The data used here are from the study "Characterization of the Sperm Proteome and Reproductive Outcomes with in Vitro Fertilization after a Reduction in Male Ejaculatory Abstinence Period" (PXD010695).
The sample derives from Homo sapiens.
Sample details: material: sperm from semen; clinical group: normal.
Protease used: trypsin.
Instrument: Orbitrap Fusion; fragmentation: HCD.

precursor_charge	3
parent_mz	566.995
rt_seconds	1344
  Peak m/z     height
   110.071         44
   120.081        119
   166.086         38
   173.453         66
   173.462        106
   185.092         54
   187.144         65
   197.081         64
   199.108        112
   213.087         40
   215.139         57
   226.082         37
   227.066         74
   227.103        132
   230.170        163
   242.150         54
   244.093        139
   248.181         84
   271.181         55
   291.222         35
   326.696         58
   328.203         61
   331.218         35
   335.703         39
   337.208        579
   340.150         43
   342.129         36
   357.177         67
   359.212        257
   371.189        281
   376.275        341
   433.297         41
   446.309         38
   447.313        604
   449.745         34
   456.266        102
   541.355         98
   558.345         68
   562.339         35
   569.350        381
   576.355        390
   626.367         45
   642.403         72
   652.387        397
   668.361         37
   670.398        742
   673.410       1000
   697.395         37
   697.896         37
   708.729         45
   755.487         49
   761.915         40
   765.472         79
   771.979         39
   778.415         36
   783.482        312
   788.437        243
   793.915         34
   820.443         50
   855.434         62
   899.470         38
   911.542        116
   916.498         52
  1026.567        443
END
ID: [TMT6plex]-EPITLQDPEAK[TMT6plex] [confident]
Calculated mass: 1697.9605 Da
Share of listed intensity explained: 82%
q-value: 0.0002
Source protein: NADH-cytochrome b5 reductase 2 (CYB5R2, Q6BCY4)
Protein positions: 7-17
Measured neutral mass: 1697.963 Da
Residues whose order the peaks leave open: none
Assignments:
673.410  y4
670.398  b4
447.313  y2
337.208  y4++
1026.567  b7
652.387  b4-H2O
576.355  y3
569.350  b3
376.275  y1
783.482  b5
359.212  b1
788.437  y5
230.170  tag ion
244.093  internal QD
227.103  internal PE
911.542  b6
199.108  internal PE-CO
456.266  b2
541.355  a3
765.472  b5-H2O
642.403  a4
558.345  y3-H2O
357.177  internal LQD
187.144  internal IT-CO
328.203  y4-H2O++
215.139  internal IT
185.092  internal DP-CO
242.150  internal LQ
916.498  y6
755.487  a5
213.087  internal DP
899.470  y6-NH3
668.361  internal PITLQD
342.129  internal DPE
331.218  a1
449.745  y6-H2O++